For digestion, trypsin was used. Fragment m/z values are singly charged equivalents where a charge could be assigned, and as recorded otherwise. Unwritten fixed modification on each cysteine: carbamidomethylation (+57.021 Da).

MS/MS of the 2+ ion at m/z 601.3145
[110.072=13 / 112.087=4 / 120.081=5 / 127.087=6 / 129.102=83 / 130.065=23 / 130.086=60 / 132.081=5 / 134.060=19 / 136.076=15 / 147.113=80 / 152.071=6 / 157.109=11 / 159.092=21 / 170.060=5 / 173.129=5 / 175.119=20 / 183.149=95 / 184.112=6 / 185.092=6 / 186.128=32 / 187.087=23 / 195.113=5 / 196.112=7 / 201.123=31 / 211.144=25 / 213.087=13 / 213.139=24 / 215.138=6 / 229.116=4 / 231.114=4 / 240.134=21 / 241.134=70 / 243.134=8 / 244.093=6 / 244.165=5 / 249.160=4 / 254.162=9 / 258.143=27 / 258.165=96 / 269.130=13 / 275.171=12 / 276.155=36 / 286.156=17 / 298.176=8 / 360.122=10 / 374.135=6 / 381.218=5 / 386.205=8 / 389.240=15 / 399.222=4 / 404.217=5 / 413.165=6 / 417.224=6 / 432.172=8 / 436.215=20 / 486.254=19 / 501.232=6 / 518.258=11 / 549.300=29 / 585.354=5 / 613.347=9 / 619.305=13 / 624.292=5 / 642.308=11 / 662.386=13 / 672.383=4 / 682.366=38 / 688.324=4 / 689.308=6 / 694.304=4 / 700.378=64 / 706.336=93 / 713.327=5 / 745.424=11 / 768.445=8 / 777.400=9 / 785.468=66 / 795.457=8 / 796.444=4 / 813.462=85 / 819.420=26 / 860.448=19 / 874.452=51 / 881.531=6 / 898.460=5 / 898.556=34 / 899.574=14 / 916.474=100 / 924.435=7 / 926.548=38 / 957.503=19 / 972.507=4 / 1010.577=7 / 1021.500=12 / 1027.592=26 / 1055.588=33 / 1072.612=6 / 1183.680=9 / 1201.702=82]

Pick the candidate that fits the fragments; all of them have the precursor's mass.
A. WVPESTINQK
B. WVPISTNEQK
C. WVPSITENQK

Candidate B: WVPISTNEQK.

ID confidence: near certain
Assignments:
y1-18: 129.10
y1-17: 130.09
y1: 147.11
imm. W: 159.09
y2-17: 258.14
y2: 275.17
b2: 286.16
internal-PIS: 298.18
y3-18: 386.21
internal-PIST: 399.22
y3: 404.22
internal-STNE: 432.17
y4-17: 501.23
y4: 518.26
y5: 619.31
internal-PISTNE: 642.31
y6-18: 688.32
y6-17: 689.31
y6: 706.34
y7: 819.42
y8-18: 898.46
y8: 916.47